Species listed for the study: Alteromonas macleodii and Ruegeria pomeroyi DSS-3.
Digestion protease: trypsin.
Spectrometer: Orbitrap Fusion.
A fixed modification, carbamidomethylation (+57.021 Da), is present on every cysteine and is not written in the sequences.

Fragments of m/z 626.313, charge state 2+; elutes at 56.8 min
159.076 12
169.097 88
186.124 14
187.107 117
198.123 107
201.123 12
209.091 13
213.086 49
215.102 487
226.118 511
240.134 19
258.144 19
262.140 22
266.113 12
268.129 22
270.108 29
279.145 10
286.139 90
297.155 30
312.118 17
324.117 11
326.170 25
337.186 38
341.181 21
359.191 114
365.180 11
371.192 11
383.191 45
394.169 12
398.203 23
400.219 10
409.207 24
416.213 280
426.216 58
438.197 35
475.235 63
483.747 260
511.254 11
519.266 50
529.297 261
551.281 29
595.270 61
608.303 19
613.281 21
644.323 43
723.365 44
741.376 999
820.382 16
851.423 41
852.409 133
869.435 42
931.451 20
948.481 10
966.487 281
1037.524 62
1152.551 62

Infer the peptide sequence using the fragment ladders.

Since the precursor at m/z 626.313 has charge 2+, its neutral mass is 1250.611 Da.

Here is the y series, read from the C-terminus and starting from water plus a proton (19.018):
y2 262.140: +243.122 = a gap that fits D + K, or R + S (order open)
y3 359.191: +97.051 = P
y4 416.213: +57.022 = G
y5 529.297: +113.084 = L/I
y6 644.323: +115.026 = D
y7 741.376: +97.053 = P
y8 869.435: +128.059 = Q
y9 966.487: +97.052 = P
y10 1037.524: +71.037 = A
y11 1152.551: +115.027 = D
Step from the last y ion to MH+: 99.07 = V

From a start of one proton (1.007), the b ions read from the N-terminal end:
b2 215.102: +214.095 = a gap that fits D + V (order open)
b3 286.139: +71.037 = A
b4 383.191: +97.052 = P
b5 511.254: +128.063 = Q
b6 608.303: +97.049 = P

Result: VDAPQPDLGP[243.122 Da], incomplete where a mass is shown. Read L as L or I.

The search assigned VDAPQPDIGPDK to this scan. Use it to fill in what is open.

243.122 = DK (calculated 243.122)
Its calculated mass is 1250.614 Da, and the precursor gives 1250.611.

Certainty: very high, 99%
Interpreted peaks: y2 (262.140); y3 (359.191); y4 (416.213); y5 (529.297); y6 (644.323); y7 (741.376); y7++ (371.192); y8 (869.435); y9 (966.487); y9++ (483.747); y10 (1037.524); y10++ (519.266); y11 (1152.551); b2 (215.102); b3 (286.139); b4 (383.191); b5 (511.254); b6 (608.303); y3-H2O (341.181); y4-H2O (398.203); y7-H2O (723.365); y8-H2O (851.423); y8-NH3 (852.409); y8-H2O++ (426.216); y9-H2O (948.481); y9-NH3++ (475.235); b3-H2O (268.129); b4-H2O (365.180); a2 (187.107); a3 (258.144); internal AP (169.097); internal PQ-CO (198.123); internal PD (213.086); internal PQ (226.118); internal GPD (270.108); internal APQ (297.155); internal PDI (326.170); internal PQPD (438.197); internal PQPDI (551.281); internal PDIGPD (595.270)